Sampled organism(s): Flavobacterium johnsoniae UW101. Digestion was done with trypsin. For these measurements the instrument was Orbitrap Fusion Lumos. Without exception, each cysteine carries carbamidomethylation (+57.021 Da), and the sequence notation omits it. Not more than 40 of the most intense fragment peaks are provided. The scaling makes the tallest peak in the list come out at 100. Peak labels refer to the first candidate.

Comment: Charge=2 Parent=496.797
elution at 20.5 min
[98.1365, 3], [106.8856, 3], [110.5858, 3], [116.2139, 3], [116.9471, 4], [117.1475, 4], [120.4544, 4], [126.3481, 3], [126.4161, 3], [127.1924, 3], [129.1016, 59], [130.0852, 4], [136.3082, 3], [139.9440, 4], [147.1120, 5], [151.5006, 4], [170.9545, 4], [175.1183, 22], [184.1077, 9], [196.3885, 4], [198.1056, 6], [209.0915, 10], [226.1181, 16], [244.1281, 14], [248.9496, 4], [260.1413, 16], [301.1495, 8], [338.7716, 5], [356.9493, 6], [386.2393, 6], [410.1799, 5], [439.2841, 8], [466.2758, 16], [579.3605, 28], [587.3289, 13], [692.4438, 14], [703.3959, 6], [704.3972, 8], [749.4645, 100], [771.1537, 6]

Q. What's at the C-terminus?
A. Arginine, i.e. R.

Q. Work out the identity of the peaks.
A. 175.1183 -> y1 +R; 466.2758 -> y3 +YK; 579.3605 -> y4 +I; 692.4438 -> y5 +I; 749.4645 -> y6 +G; 439.2841 -> y7²⁺ +K; 244.1281 -> b2 +DK; 301.1495 -> b3 +G; 226.1181 -> b2-H2O

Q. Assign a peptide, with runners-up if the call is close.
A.
- DKGIIYKR [99%]

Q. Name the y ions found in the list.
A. y1, y3, y4, y5, y6 and y7.

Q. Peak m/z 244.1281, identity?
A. The peak at m/z 244.1281 is assigned to b2, which represents the first 2 residues (DK), charge 1+.

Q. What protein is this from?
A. arginine deiminase (Fjoh_0366, A5FN10), residues 209 to 216.